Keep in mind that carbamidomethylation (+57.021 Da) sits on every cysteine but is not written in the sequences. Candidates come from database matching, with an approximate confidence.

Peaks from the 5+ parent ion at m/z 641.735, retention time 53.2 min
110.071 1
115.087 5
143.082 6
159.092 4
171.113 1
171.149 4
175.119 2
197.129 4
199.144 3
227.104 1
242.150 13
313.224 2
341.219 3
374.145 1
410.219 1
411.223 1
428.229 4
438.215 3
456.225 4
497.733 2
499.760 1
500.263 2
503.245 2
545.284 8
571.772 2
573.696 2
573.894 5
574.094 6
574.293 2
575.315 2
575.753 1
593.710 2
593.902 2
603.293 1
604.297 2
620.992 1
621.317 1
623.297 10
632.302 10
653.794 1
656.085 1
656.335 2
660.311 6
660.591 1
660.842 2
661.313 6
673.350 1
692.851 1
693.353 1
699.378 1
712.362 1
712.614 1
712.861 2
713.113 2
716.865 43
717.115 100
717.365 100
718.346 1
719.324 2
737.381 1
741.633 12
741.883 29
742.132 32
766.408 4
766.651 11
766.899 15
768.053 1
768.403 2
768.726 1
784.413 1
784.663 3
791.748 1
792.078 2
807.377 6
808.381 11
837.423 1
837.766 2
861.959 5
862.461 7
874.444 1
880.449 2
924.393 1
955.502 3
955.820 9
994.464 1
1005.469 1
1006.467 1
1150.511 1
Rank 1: AAVVPEQHASVAGQHPLDWLLTDRGPFHR (fairly confident)
PTMs: none | Chemical formula: C144H218N44O40 | Theoretical neutral mass: 3203.6377 Da | Matched intensity: 17% | Bond coverage: 11 of 28 | Protein's organism: Homo sapiens | Precursor neutral mass: 3203.639 Da
Fragment ions: Imm-H at 110.071; a2 at 115.087; b2 at 143.082; Imm-W at 159.092; y1 at 175.119; b3 at 242.150; a4 at 313.224; b4 at 341.219; b11 2+ at 545.284; b14 2+ at 673.350; y11 2+ at 699.378; b15 2+ at 741.883; y20 3+ at 768.053; y21 3+ at 791.748; y21 3+ M+1 at 792.078; y22 3+ at 837.423; y14 2+ at 861.959; y14 2+ M+1 at 862.461; y25 3+ at 955.502

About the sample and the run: Sample: Homo sapiens. Dissociation method: HCD.